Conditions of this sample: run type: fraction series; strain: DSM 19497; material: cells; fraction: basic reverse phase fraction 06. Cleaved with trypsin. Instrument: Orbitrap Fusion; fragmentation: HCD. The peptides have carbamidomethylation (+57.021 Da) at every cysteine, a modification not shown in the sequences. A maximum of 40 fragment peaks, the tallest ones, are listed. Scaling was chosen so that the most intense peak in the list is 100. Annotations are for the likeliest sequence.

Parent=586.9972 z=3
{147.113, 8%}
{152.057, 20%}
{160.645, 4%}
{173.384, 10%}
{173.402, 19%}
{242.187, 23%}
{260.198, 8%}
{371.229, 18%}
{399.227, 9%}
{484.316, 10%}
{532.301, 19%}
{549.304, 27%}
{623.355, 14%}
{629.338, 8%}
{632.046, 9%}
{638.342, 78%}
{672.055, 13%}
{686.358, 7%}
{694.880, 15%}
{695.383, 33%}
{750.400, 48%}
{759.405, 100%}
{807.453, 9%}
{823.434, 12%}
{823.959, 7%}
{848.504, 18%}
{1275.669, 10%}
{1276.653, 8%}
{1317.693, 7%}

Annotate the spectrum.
{"y13^2": 759.405, "y11^2": 638.342, "b13^2": 750.400, "y14^3": 549.304, "b2": 242.187, "y9^2": 532.301, "b3": 371.229, "y7": 848.504, "y12^2": 694.880, "y5": 623.355, "y11": 1275.669, "b4": 484.316, "y1": 147.113, "y11-H2O^2": 629.338, "y2": 260.198}

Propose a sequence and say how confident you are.
LKELPDQSPKPHEIK, probability 0.99